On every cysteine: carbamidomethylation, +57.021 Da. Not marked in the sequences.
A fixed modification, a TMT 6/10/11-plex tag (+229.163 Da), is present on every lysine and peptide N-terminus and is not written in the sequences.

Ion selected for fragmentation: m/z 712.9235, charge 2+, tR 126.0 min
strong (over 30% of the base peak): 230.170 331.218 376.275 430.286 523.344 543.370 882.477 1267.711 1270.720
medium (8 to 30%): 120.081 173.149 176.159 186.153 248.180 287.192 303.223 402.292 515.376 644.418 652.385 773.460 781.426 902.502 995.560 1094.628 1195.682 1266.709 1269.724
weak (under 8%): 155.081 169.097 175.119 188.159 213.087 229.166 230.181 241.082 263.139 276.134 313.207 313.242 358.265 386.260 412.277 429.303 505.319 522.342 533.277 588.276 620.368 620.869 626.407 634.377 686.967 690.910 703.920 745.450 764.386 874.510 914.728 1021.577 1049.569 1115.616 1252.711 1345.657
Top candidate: TVITEEFK
Confidence: firm
Modifications: only the fixed ones
Formula: C60[13C]8H111N11[15N]2O19
Bonds covered: 7 of 7
Protein: Far upstream element-binding protein 3 (FUBP3, Q96I24)
Location: 76-83
Protein's organism: Homo sapiens
Order not shown by the fragments: none
Fragment assignments: imm F = 120.08, tag ion = 230.17, a1 = 303.22, b1 = 331.22, y1-H2O = 358.27, y1 = 376.28, a2 = 402.29, b2-H2O = 412.28, b2 = 430.29, a3 = 515.38, y2 = 523.34, b3 = 543.37, b4-H2O = 626.41, y3-H2O = 634.38, b4 = 644.42, y3 = 652.39, precursor-H2O++ = 703.92, b5 = 773.46, y4 = 781.43, a6 = 874.51, y5 = 882.48, b6 = 902.50, y6 = 995.56, a7 = 1021.58, b7 = 1049.57, y7 = 1094.63

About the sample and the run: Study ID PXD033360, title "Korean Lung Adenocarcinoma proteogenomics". This sample is of Homo sapiens origin. Conditions of this sample: material: lung tissue; clinical group: never-smoker lung adenocarcinoma without EGFR or ALK alteration; extract: tryptic peptides, high-pH reversed-phase fraction, global proteome; fraction: 12. The protease used was trypsin. The spectra come from Q Exactive, and fragmentation was by HCD.